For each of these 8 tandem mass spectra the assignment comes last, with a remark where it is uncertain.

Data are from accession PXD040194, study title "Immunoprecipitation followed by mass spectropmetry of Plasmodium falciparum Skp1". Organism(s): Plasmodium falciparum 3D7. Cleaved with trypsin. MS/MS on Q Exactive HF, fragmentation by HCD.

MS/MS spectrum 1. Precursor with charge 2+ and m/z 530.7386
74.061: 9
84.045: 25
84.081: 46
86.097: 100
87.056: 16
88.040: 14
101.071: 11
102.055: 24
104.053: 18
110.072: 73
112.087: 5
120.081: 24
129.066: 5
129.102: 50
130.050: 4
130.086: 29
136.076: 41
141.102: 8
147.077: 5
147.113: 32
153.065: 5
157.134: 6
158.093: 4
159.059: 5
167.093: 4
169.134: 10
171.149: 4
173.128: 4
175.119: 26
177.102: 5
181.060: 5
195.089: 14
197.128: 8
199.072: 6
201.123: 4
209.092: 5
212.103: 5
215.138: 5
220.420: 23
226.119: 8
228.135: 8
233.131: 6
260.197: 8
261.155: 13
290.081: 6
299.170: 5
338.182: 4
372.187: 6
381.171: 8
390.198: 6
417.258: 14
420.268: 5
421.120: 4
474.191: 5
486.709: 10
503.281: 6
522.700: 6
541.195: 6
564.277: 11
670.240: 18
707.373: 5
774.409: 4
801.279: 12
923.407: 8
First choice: HGWC[Carbamidomethyl]EMLK, probability 99%
Matched intensity: 54%; Backbone bonds with an ion: 7 of 7; Order taken from the database: none
Peaks accounted for:
* 147.113 = y1
* 260.197 = y2
* 923.407 = y7
* 195.089 = b2
* 381.171 = b3
* 541.195 = b4
* 670.240 = b5
* 801.279 = b6
* 129.102 = y1-H2O
* 130.086 = y1-NH3
* 167.093 = a2
* 421.120 = int. C[Carbamidomethyl]EM
* 84.045 = imm(E-H2O)
* 84.081 = imm(K-NH3)
* 86.097 = imm(L/I)
* 102.055 = imm(E)
* 104.053 = imm(M)
* 110.072 = imm(H)

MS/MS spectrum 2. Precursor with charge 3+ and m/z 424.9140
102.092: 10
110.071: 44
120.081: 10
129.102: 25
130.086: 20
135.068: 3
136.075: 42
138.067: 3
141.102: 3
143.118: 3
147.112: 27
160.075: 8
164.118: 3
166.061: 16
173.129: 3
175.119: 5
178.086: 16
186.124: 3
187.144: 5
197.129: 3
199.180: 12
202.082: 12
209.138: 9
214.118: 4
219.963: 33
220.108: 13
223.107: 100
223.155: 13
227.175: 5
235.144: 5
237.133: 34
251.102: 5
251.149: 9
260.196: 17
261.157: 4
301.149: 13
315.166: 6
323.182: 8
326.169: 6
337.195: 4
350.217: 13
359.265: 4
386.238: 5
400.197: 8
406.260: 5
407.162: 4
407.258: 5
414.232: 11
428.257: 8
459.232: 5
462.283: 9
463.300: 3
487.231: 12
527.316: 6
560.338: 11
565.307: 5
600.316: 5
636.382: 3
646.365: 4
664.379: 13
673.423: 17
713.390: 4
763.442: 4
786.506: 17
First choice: SYVHILSNVIK, probability 99%
Matched intensity: 70%; Backbone bonds with an ion: 8 of 10; Order taken from the database: S1-Y2, S7-N8
Peaks accounted for:
* 147.112 = y1
* 260.196 = y2
* 359.265 = y3
* 560.338 = y5
* 673.423 = y6
* 786.506 = y7
* 462.283 = y8++
* 251.102 = b2
* 487.231 = b4
* 600.316 = b5
* 713.390 = b6
* 129.102 = y1-H2O
* 130.086 = y1-NH3
* 223.107 = a2
* 459.232 = a4
* 186.124 = int. NV-CO
* 199.180 = int. IL-CO
* 202.082 = int. SN
* 209.138 = int. VH-CO
* 214.118 = int. NV
* 223.155 = int. HI-CO
* 227.175 = int. IL
* 237.133 = int. VH
* 251.149 = int. HI
* 301.149 = int. SNV
* 315.166 = int. LSN
* 350.217 = int. VHI
* 400.197 = int. YVH
* 414.232 = int. LSNV
* 463.300 = int. VHIL
* 110.071 = imm(H)
* 136.075 = imm(Y)

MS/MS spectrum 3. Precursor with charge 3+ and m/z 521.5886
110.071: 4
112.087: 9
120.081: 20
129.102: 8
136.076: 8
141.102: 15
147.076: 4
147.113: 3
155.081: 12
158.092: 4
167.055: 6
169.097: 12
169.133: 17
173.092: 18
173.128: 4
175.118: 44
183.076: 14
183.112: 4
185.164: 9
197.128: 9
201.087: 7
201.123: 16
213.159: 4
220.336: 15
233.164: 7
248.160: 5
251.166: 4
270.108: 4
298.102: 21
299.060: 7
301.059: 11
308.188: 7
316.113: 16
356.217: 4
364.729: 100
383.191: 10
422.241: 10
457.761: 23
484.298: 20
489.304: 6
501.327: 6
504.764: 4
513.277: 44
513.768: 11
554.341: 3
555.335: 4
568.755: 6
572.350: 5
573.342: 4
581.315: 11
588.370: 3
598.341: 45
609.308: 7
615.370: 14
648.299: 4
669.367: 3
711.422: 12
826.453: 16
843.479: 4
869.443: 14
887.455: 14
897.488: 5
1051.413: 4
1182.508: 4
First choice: AAIRDAIDAEEM[Oxidation]NK, probability 70%
Peaks accounted for:
* 147.113 = y1
* 598.341 = b6
* 711.422 = b7
* 356.217 = b7++
* 826.453 = b8
* 897.488 = b9
* 513.768 = b10++
* 129.102 = y1-H2O
* 581.315 = b6-NH3
* 504.764 = b10-H2O++
* 112.087 = imm(R-NH3)

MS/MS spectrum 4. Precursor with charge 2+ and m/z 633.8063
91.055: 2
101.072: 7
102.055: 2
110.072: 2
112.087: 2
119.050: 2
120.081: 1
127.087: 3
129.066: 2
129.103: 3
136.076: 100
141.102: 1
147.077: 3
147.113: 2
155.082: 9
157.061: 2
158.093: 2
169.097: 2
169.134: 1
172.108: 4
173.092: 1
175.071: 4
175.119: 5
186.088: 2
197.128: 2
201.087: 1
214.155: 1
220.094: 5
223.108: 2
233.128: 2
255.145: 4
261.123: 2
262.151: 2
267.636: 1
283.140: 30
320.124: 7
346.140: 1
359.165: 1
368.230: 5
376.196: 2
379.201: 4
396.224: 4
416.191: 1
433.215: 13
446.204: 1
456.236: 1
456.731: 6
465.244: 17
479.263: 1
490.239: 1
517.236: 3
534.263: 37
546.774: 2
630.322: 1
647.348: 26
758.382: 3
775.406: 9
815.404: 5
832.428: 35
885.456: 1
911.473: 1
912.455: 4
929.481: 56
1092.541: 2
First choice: unknown

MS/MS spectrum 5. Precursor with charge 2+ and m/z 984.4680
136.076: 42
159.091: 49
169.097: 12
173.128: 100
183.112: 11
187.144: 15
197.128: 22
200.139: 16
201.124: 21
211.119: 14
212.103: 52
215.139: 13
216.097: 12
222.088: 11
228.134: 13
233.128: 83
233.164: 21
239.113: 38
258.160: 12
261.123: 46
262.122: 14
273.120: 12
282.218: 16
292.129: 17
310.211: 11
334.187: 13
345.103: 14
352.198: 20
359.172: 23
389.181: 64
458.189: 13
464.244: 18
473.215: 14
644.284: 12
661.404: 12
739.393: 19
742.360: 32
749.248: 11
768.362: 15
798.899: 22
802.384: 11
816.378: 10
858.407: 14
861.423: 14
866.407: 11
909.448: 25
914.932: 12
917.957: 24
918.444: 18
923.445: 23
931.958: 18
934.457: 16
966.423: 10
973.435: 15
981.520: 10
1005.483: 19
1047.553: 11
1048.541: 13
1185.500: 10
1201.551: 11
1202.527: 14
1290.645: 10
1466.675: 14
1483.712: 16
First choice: not identified

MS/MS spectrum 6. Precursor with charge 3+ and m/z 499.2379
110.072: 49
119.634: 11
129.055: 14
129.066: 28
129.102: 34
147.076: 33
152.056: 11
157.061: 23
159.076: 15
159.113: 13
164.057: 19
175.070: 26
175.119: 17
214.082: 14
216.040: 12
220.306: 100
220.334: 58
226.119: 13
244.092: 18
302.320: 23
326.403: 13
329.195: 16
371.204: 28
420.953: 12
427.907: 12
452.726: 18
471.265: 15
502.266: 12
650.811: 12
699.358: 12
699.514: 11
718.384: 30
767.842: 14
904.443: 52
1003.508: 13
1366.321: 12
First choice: SSSSGSVGESSSKGPR, probability 90%
Matched intensity: 32%; Backbone bonds with an ion: 6 of 15; Order taken from the database: S3-S6, G8-E9, S10-K13, G14-P15
Peaks accounted for:
* 175.119 = y1
* 329.195 = y3
* 718.384 = y7
* 904.443 = y9
* 452.726 = y9++
* 1003.508 = y10
* 502.266 = y10++
* 175.070 = b2
* 157.061 = b2-H2O
* 244.092 = b3-H2O
* 147.076 = a2

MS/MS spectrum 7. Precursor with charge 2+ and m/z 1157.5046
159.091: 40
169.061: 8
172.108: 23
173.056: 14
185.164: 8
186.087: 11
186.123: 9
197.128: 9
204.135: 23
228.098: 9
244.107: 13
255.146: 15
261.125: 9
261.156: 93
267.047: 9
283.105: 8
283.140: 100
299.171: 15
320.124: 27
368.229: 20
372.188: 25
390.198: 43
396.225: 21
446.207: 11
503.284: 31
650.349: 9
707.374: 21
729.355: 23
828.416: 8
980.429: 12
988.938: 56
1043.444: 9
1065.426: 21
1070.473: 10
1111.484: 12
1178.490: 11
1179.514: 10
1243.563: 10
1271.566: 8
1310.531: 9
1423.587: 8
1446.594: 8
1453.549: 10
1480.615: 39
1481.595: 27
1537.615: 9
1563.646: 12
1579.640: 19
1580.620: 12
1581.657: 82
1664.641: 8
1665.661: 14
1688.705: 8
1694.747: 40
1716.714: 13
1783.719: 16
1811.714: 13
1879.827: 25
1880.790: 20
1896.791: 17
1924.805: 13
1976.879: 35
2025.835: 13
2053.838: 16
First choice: unassigned

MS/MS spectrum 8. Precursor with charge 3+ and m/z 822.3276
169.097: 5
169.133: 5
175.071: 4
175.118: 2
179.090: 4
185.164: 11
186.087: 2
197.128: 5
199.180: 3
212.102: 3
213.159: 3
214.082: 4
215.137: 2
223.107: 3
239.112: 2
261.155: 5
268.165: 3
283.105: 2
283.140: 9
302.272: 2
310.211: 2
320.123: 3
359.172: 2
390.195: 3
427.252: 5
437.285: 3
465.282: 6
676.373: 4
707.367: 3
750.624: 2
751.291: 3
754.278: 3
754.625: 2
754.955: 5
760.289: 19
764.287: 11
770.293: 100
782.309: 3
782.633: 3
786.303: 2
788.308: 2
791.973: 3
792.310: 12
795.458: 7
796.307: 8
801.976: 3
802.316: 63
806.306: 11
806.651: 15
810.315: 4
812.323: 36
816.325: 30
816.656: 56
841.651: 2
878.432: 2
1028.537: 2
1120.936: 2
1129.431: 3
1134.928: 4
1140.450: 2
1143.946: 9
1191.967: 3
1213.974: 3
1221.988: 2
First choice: none found